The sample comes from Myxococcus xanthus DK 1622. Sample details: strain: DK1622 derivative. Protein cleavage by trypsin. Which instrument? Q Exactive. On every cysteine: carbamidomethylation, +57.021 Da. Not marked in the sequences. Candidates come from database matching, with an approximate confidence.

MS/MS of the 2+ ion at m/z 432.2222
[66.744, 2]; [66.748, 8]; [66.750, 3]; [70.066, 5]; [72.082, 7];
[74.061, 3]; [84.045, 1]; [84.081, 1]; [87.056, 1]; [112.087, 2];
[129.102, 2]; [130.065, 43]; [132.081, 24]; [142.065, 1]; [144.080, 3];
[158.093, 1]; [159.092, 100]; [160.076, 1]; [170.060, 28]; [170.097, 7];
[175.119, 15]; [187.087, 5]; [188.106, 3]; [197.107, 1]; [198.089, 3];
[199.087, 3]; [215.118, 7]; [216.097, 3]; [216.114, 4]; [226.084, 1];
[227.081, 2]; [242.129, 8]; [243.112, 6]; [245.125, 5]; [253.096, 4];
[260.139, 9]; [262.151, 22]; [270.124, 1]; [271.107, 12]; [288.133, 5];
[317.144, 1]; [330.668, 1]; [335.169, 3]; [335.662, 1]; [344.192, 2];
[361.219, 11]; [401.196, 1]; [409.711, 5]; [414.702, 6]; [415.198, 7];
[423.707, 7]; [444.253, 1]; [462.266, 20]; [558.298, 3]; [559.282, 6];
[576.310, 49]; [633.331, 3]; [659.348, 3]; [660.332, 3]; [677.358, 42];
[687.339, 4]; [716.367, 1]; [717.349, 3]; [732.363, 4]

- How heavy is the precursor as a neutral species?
  862.430 Da, calculated as (m/z − 1.00728) × 2.

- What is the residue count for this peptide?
  Peptide length = 7 residues.

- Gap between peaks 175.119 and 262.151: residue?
  Gap: 87.032 | Match: serine (S) | Residue mass: 87.032

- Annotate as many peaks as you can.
  175.119 -> y1; 262.151 -> y2; 361.219 -> y3; 462.266 -> y4; 576.310 -> y5; 677.358 -> y6; 288.133 -> b2; 158.093 -> y1-17; 245.125 -> y2-17; 344.192 -> y3-17; 444.253 -> y4-18; 558.298 -> y5-18; 559.282 -> y5-17; 659.348 -> y6-18; 660.332 -> y6-17; 330.668 -> y6-17^2; 270.124 -> b2-18; 260.139 -> a2; 423.707 -> prec-17^2; 198.089 -> internal TN-18; 216.097 -> internal TN; 317.144 -> internal TNT; 72.082 -> imm(V); 74.061 -> imm(T); 87.056 -> imm(N); 112.087 -> imm(R-17); 159.092 -> imm(W)

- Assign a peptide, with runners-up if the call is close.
  WTNTVSR
Chance of being right: 99%
Other contenders: nothing close

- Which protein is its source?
  Cytochrome c (MXAN_6078, Q1CZG0), residues 9 to 15.

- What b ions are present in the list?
  b2.

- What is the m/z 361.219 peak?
  Identity of m/z 361.219: y3 - the last 3 residues (VSR), charge 1+.

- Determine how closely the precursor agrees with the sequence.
  From the calculated m/z, 432.2221, an error of +0.2 ppm follows.